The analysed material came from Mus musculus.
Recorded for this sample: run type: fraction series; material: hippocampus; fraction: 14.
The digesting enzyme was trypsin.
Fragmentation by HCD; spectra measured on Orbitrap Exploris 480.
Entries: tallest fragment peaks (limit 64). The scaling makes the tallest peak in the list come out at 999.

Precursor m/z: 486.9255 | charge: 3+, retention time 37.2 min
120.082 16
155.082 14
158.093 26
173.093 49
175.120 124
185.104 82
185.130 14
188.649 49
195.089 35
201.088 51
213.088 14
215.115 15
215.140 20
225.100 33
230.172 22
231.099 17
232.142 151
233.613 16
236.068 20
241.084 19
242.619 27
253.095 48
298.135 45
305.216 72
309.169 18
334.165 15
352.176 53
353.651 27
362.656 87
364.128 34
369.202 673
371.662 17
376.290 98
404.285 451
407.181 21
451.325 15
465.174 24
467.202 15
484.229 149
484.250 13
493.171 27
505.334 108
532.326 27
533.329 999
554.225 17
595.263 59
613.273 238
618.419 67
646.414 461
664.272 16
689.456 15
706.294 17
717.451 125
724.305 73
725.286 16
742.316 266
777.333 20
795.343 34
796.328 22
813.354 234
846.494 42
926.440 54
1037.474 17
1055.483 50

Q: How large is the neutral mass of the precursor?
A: The neutral mass is 1457.755 Da, from (m/z − 1.00728) × 3.

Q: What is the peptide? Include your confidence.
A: [TMTpro]-VELAEEDHGR
Certainty: secure

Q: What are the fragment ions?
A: 533.329 (b2); 369.202 (y3); 646.414 (b3); 404.285 (b1); 742.316 (y6); 613.273 (y5); 813.354 (y7); 232.142 (y2); 484.229 (y4); 717.451 (b4); 175.120 (y1); 505.334 (a2); 376.290 (a1); 362.656 (y6-18^2); 185.104 (y3^2); 724.305 (y6-18); 305.216 (whole tag); 618.419 (a3); 595.263 (y5-18); 926.440 (y8); 352.176 (y3-17); 201.088 (internal AE); 1055.483 (y9); 173.093 (internal AE-28); 253.095 (internal DH); 298.135 (y5-18^2); 846.494 (b5); 195.089 (internal HG); 795.343 (y7-18); 225.100 (internal DH-28); 242.619 (y4^2); 158.093 (y1-17); 796.328 (y7-17); 407.181 (y7^2); 1037.474 (y9-18); 371.662 (y6^2); 233.613 (y4-18^2); 725.286 (y6-17); 215.115 (y2-17); 467.202 (y4-17); 689.456 (a4); 185.130 (internal LA)

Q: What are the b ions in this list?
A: b1, b2, b3, b4 and b5.